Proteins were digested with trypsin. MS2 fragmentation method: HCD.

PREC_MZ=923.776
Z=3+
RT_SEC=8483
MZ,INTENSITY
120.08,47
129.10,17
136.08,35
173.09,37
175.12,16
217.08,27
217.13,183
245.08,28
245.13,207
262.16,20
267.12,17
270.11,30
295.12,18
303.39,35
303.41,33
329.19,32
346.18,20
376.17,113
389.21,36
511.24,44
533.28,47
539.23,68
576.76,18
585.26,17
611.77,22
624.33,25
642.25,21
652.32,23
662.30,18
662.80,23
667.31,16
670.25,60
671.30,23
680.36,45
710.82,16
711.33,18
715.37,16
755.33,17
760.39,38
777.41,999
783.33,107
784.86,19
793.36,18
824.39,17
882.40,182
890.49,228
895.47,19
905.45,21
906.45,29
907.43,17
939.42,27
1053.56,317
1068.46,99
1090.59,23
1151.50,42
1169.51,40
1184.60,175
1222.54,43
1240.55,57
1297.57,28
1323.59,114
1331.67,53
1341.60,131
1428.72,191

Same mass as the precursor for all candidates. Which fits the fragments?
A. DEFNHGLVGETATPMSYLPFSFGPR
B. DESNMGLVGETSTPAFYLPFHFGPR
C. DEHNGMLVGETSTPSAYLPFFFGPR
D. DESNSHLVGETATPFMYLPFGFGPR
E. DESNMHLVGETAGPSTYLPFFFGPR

Option: D; peptide: DESNSHLVGETATPFMYLPFGFGPR. b and y ions matched: 3 for A, 4 for B, 3 for C, 23 for D and 6 for E.

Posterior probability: 99%
Peaks accounted for:
* 120.08 = Imm-F
* 136.08 = Imm-Y
* 173.09 = TA internal
* 175.12 = y1
* 217.08 = a2
* 217.13 = PF-CO internal
* 245.08 = b2
* 245.13 = PF internal
* 267.12 = MY-CO internal
* 295.12 = MY internal
* 329.19 = y3
* 346.18 = TPF internal
* 376.17 = PFM internal
* 389.21 = y7²⁺
* 533.28 = y5
* 539.23 = PFMY internal
* 585.26 = b11²⁺
* 611.77 = b12-H2O²⁺
* 642.25 = a6
* 652.32 = PFMYL internal
* 662.30 = b13-H2O²⁺
* 662.80 = b13-H2O²⁺ isotope
* 670.25 = b6
* 671.30 = b13²⁺
* 680.36 = y6
* 710.82 = b14-H2O²⁺
* 711.33 = b14-H2O²⁺ isotope
* 755.33 = a7
* 760.39 = y7-NH3
* 777.41 = y7
* 783.33 = b7
* 793.36 = b15²⁺
* 882.40 = b8
* 890.49 = y8
* 939.42 = b9
* 1053.56 = y9
* 1068.46 = b10
* 1151.50 = b11-H2O
* 1169.51 = b11
* 1184.60 = y10
* 1222.54 = b12-H2O
* 1240.55 = b12
* 1323.59 = b13-H2O
* 1331.67 = y11
* 1341.60 = b13
* 1428.72 = y12